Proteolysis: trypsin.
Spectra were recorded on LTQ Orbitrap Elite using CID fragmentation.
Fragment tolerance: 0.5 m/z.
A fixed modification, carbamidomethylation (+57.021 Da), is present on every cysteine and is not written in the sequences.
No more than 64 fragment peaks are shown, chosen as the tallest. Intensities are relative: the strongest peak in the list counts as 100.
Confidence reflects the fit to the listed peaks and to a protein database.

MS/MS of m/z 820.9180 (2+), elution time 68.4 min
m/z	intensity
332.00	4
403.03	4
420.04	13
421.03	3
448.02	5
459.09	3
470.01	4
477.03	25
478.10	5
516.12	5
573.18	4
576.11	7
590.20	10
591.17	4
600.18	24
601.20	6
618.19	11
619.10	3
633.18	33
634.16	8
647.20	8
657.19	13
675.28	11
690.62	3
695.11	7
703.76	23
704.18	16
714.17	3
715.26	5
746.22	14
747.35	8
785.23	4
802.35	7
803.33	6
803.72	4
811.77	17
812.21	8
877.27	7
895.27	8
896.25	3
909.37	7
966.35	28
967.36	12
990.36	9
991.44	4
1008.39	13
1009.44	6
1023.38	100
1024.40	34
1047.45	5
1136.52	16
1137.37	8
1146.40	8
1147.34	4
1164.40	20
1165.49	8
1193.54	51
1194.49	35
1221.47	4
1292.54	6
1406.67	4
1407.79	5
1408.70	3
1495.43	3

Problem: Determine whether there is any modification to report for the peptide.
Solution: No modifications to list.

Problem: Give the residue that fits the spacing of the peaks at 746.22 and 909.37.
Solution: Observed 163.15, residue mass 163.06, matched to tyrosine (Y).

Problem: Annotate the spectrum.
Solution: 420.04 y(4), 477.03 y(5), 576.11 y(6), 633.18 y(7), 746.22 y(8), 909.37 y(9), 966.35 y(10), 1023.38 y(11), 1136.52 y(12), 1193.54 y(13), 1292.54 y(14), 1406.67 y(16), 703.76 y(16)²⁺, 785.23 y(17)²⁺, 448.02 b(5), 618.19 b(7), 895.27 b(10), 1008.39 b(11), 1164.40 b(13), 1221.47 b(14), 403.03 y(4)-NH3, 459.09 y(5)-H2O, 332.00 b(4)-NH3, 600.18 b(7)-H2O, 657.19 b(8)-H2O, 714.17 b(9)-H2O, 715.26 b(9)-NH3, 877.27 b(10)-H2O, 990.36 b(11)-H2O, 1047.45 b(12)-H2O, 1146.40 b(13)-H2O, 590.20 a(7), 647.20 a(8), 675.28 b(8) or y(15)²⁺, 811.77 parent-H2O²⁺, 421.03 y(4) 13C, 478.10 y(5) 13C, 619.10 b(7) 13C, 634.16 y(7) 13C, 747.35 y(8) 13C, 896.25 b(10) 13C, 967.36 y(10) 13C, 991.44 b(11)-H2O 13C, 1009.44 b(11) 13C, 1024.40 y(11) 13C, 1137.37 y(12) 13C, 1147.34 b(13)-H2O 13C, 1165.49 b(13) 13C, 1194.49 y(13) 13C

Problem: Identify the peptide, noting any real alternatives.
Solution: AYGGVGLGGYLGVGGESK - very strong, 99%

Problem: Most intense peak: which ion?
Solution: You are looking at y(11) at m/z 1023.38, which corresponds to the last 11 residues (GGYLGVGGESK), charge 1+.